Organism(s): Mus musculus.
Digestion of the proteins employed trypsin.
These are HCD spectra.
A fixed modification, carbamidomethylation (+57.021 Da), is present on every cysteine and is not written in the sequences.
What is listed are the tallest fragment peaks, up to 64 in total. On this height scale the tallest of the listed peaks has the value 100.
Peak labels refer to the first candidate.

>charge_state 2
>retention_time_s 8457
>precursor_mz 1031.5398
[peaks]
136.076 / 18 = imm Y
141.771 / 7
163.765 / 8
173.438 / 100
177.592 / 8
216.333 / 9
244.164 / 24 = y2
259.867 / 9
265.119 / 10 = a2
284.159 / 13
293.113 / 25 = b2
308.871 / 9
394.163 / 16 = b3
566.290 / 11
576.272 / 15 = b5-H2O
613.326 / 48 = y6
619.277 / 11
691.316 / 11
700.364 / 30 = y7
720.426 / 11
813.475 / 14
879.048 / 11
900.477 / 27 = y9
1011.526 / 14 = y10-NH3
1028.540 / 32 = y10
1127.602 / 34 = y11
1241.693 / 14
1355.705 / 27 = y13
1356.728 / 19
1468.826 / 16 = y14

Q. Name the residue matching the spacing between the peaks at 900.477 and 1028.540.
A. A residue mass of 128.059, that of glutamine (Q), matches the observed gap of 128.063.

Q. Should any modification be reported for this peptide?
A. Modifications to report: none.

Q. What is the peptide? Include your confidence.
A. YETSLLDLVQSLSPNSAPK [high]

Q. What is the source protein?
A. Protein hinderin (Kiaa1328, Q6NZK5), residues 546 to 564; number of other genes with the same peptide: 1.